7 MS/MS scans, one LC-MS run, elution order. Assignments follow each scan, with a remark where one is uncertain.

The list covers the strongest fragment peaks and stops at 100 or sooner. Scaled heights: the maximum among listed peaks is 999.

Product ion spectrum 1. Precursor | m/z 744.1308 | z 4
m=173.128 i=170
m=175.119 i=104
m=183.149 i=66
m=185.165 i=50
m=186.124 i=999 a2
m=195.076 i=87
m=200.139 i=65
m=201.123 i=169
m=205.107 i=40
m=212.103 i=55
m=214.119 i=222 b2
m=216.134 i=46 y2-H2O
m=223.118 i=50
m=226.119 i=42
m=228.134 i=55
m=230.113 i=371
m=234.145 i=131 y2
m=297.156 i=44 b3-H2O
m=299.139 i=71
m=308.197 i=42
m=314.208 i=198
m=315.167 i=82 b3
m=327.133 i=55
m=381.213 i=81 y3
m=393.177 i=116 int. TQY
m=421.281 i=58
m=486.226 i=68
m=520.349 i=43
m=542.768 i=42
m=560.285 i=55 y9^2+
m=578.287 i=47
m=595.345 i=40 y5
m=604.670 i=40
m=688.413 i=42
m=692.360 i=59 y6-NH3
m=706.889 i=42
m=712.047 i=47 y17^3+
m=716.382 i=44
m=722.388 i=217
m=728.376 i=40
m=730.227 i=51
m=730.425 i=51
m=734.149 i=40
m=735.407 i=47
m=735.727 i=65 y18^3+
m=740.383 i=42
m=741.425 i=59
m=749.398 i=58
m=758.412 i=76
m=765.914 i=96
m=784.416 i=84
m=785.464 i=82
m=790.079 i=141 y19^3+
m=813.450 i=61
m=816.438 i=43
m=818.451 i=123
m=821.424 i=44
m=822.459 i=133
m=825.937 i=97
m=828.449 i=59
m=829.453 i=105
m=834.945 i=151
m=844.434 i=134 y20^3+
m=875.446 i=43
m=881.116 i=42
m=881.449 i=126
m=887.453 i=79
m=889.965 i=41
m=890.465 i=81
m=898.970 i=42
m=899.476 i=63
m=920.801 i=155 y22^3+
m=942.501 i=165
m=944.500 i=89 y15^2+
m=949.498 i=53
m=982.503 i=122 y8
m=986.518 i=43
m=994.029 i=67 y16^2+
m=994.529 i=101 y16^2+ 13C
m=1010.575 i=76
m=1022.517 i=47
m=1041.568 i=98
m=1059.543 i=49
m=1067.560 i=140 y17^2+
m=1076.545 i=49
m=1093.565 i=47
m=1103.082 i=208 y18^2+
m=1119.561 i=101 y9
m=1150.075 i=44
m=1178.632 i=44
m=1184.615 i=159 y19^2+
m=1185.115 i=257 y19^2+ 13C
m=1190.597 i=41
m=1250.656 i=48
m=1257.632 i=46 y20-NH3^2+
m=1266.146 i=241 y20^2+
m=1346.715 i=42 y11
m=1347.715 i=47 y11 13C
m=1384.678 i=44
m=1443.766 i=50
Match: (+57.02)-GVTQYYAFVQERQKVHC(+57.02)LNTLFSK
Estimated confidence: more likely than not, 65%
Alternative assignments: anything else - less likely, 35%

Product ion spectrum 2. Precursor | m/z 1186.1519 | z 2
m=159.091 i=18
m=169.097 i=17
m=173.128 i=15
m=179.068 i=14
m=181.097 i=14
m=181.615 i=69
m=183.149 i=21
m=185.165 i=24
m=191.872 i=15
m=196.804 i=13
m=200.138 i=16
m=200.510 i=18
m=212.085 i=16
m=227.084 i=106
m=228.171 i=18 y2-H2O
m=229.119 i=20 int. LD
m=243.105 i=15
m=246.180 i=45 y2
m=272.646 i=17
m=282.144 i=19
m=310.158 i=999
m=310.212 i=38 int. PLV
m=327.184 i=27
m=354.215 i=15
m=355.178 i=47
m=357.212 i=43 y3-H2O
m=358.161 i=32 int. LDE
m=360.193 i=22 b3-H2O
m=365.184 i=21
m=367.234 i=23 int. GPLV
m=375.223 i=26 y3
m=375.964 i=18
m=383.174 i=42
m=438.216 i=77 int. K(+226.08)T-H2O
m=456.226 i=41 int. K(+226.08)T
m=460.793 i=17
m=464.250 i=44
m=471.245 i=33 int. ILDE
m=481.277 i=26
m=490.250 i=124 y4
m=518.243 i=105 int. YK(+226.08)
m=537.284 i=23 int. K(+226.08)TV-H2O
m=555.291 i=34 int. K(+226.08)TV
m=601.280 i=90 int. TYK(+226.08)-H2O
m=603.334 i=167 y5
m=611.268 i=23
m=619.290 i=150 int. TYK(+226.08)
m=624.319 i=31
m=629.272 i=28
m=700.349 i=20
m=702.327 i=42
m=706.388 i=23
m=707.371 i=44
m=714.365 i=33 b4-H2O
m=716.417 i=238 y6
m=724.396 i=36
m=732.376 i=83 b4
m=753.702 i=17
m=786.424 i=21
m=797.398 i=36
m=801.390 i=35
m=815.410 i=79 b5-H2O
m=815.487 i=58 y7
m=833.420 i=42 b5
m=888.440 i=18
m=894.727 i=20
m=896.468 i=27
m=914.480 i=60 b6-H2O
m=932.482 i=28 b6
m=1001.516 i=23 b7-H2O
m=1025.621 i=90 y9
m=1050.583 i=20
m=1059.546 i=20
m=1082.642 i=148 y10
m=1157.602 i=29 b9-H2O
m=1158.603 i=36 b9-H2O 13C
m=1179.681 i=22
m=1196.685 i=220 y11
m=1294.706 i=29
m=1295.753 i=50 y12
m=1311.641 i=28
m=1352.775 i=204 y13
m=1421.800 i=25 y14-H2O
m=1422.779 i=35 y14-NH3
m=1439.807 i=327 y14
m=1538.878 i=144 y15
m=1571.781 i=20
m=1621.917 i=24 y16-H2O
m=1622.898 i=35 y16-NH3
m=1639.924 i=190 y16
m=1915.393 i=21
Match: LTYK(+226.08)TVSGVNGPLVILDEVK
Estimated confidence: highly likely, 90%
Alternative assignments: none close

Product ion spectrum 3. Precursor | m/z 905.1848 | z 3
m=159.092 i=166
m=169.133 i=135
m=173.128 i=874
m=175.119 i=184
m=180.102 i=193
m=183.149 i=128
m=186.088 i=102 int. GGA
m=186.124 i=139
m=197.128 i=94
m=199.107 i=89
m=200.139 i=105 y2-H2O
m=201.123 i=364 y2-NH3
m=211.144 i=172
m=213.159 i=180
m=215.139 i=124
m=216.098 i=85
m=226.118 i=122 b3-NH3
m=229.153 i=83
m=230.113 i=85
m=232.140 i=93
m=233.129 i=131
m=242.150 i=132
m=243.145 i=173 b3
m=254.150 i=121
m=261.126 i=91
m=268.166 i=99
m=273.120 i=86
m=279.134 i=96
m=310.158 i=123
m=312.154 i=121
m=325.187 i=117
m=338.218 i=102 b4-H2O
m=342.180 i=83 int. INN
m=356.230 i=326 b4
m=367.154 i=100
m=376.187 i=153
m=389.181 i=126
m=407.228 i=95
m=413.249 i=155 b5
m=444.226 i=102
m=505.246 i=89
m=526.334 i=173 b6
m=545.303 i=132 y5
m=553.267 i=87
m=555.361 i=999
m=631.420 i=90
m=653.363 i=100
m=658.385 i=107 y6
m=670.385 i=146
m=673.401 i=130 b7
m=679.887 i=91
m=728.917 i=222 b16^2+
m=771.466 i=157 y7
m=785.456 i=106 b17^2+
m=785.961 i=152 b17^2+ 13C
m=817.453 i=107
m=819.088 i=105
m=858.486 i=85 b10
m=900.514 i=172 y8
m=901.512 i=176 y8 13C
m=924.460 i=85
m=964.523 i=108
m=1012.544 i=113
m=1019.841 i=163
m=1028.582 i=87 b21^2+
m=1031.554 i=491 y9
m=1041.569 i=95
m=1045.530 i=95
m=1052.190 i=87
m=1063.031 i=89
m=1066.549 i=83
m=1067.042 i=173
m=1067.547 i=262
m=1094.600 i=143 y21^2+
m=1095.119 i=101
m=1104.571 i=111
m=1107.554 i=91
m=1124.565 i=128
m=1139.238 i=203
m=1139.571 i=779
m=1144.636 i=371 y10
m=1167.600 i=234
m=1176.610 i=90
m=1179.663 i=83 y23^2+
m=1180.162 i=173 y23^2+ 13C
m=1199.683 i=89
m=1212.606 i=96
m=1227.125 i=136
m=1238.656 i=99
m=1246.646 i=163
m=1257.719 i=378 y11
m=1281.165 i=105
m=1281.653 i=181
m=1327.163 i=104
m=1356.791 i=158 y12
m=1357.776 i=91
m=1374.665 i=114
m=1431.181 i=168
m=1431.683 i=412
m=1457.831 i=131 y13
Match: GGKIGLFGGAGVGK(+57.02)TVLIMELINNVAK
Estimated confidence: more likely than not, 70%
Alternative assignments: anything else - less likely, 30%

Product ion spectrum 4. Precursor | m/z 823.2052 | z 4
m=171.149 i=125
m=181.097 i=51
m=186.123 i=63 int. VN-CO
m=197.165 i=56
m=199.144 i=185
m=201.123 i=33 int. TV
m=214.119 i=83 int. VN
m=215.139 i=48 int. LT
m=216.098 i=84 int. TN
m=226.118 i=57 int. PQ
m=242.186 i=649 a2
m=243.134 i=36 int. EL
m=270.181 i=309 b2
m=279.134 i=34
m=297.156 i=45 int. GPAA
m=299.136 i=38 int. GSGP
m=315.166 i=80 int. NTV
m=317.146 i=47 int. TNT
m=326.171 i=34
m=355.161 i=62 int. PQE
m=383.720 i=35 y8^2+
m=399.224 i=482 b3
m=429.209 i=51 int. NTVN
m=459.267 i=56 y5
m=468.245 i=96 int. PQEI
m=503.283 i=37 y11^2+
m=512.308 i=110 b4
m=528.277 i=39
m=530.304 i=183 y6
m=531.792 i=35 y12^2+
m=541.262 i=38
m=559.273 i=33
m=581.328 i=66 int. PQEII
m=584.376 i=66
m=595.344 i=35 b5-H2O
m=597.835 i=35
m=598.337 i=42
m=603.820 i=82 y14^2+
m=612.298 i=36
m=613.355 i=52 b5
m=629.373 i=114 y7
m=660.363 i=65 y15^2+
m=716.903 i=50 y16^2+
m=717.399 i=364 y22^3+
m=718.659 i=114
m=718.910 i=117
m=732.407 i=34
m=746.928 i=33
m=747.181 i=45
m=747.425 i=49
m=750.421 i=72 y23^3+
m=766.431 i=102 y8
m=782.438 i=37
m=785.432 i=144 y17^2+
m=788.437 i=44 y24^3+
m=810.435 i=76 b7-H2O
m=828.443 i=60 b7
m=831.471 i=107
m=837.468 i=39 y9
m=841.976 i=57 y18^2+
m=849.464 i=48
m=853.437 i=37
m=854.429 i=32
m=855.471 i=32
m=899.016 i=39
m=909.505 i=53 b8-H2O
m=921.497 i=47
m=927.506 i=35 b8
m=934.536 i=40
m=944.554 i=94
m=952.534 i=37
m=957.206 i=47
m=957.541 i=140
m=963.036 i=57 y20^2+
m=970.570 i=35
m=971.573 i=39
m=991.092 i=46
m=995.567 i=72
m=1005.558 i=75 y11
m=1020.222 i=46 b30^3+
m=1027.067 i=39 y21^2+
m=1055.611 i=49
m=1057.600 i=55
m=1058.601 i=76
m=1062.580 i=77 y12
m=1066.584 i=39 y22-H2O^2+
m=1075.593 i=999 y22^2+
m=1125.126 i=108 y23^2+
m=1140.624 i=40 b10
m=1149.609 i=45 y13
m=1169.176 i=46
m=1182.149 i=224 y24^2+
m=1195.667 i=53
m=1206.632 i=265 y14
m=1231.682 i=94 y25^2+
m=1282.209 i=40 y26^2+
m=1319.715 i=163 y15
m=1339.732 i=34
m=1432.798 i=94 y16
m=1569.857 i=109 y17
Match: (+57.02)-LVELTNTVNVPQEIIHLIGSGPAAHVAGVAGR
Estimated confidence: more likely than not, 70%
Alternative assignments: anything else - less likely, 30%

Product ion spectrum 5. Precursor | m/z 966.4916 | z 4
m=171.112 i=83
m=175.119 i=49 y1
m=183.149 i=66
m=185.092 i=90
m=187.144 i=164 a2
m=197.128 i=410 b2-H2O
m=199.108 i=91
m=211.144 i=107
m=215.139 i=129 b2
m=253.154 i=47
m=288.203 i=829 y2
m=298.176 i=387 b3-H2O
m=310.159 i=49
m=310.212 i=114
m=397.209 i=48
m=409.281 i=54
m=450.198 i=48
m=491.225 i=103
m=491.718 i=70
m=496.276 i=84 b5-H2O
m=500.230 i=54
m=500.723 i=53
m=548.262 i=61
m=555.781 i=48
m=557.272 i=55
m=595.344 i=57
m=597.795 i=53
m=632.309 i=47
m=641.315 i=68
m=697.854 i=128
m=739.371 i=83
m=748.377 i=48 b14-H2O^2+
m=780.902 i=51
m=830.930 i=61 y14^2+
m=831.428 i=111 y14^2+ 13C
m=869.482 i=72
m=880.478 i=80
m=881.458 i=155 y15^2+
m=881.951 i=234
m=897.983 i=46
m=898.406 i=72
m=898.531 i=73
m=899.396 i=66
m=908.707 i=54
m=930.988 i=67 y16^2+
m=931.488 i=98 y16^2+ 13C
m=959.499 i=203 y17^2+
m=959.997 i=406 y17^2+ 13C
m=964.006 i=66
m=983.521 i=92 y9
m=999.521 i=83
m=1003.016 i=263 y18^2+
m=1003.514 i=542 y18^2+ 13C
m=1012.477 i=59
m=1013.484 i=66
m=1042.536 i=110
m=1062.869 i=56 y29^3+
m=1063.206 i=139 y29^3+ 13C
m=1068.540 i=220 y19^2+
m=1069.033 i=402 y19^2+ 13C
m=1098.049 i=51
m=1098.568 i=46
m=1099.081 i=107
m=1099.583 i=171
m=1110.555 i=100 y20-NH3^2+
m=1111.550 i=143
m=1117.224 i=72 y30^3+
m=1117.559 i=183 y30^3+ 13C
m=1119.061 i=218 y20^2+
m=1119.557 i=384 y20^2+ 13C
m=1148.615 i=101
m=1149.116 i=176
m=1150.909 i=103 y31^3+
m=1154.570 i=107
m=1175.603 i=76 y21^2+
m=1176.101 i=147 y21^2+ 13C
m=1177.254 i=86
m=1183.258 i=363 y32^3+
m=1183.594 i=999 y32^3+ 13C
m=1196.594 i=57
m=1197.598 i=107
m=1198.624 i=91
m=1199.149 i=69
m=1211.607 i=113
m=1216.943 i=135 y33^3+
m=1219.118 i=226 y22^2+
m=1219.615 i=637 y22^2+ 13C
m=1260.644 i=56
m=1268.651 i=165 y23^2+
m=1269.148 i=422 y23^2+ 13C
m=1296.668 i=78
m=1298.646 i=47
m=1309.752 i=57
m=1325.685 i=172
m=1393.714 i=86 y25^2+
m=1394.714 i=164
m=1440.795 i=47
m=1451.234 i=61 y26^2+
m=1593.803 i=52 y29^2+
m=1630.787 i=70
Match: LTTPTYGDLN(+0.98)HLVSLTMSGVTTC(+57.02)LRFPGQLNADLR
Estimated confidence: about even, 40%
Alternative assignments: LTTPTYGDLNHLVSLTMSGVTTC(+57.02)LRFPGQ(+0.98)LNADLR - less likely, 10%; LTTPTYGDLNHLVSLTMSGVTTC(+57.02)LRFPGQLN(+0.98)ADLR - less likely, 10%; anything else - about even, 40%
The fragments leave the site open.

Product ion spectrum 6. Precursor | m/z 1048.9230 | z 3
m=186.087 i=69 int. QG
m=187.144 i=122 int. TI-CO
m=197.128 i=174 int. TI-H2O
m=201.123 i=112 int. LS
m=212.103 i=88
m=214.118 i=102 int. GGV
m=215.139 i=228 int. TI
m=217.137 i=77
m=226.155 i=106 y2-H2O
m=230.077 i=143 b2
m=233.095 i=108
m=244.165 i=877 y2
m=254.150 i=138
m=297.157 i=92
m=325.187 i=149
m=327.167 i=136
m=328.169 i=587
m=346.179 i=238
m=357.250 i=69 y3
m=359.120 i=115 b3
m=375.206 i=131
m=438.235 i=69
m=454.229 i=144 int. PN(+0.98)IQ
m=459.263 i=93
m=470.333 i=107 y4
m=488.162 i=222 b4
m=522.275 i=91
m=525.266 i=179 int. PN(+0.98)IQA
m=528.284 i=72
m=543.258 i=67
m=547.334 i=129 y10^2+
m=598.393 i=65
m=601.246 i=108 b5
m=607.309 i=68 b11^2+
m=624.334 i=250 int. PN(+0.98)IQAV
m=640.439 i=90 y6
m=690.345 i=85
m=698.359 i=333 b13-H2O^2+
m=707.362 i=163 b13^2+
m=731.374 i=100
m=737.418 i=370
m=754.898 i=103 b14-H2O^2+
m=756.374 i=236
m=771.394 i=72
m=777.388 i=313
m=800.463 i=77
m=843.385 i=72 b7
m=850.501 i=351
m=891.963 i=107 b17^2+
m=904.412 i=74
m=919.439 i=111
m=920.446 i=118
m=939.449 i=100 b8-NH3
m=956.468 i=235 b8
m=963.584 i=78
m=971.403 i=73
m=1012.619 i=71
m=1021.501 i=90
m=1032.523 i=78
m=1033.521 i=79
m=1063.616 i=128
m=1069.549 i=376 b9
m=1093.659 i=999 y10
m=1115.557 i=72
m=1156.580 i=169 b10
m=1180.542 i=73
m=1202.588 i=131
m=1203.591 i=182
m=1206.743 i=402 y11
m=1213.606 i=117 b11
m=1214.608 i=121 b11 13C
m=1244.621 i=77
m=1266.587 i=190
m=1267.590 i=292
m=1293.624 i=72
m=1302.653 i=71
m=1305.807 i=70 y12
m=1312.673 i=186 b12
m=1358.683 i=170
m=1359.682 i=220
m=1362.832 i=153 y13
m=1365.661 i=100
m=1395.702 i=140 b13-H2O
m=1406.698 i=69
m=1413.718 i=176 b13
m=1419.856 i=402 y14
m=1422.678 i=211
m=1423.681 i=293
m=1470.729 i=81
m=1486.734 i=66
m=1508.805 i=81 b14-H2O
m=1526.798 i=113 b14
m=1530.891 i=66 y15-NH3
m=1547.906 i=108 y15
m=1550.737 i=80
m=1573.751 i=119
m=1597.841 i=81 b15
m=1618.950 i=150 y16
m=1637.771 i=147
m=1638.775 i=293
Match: NDEELNKLLSGVTIAQGGVLPN(+0.98)IQAVLLPK
Estimated confidence: about even, 55%
Alternative assignments: NDEELNKLLSGVTIAQGGVLPNIQ(+0.98)AVLLPK - about even, 40%
The fragments leave the site open.

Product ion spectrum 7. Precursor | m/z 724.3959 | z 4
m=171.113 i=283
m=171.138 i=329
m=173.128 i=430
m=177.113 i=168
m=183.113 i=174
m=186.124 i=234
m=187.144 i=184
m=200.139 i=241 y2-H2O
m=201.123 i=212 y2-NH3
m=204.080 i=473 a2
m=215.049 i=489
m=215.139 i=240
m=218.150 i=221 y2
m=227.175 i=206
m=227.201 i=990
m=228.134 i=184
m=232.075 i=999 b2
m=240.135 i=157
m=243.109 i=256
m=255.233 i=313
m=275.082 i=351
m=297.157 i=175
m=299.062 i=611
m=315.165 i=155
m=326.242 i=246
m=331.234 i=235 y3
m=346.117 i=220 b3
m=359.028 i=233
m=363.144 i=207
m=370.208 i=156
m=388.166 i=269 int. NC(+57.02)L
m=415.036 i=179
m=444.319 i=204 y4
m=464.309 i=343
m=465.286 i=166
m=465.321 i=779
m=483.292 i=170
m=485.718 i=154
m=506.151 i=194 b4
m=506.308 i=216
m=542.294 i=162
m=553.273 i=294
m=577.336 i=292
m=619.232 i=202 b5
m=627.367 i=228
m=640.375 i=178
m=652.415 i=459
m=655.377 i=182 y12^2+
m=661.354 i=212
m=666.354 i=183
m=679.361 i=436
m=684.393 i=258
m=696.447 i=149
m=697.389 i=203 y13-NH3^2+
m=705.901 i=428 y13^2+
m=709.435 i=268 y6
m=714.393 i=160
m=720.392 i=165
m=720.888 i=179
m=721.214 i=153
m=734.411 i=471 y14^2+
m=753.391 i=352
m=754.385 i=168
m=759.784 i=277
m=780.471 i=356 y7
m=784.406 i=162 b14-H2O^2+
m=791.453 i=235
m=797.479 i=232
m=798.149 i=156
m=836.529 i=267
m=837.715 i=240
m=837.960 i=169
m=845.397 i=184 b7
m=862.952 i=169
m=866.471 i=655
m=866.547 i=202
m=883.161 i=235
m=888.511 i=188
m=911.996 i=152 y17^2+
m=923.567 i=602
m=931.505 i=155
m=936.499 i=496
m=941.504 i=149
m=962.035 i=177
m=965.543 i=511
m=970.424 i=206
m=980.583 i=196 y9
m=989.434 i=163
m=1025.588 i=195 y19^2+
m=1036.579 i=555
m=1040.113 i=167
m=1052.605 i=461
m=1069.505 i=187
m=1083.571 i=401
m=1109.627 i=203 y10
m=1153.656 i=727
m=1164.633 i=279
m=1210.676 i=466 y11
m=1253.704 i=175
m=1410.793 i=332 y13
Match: AC(+57.02)NC(+57.02)LLLKVNQIGTVTESIAAH(+57.02)LLAK
Estimated confidence: more likely than not, 65%
Alternative assignments: anything else - less likely, 35%

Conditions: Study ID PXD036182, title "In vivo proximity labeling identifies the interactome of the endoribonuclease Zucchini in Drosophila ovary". The origin of the sample is Drosophila melanogaster. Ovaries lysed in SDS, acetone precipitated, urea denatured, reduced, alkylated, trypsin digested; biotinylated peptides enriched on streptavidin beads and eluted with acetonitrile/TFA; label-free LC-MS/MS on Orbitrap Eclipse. Sample details: material: ovary; genotype: transgenic Zucchini-TurboID; treatment: bait: Zucchini-TurboID; extract: streptavidin-enriched biotinylated peptides. The proteins underwent trypsin digestion. Instrument and fragmentation method: Orbitrap Eclipse, HCD.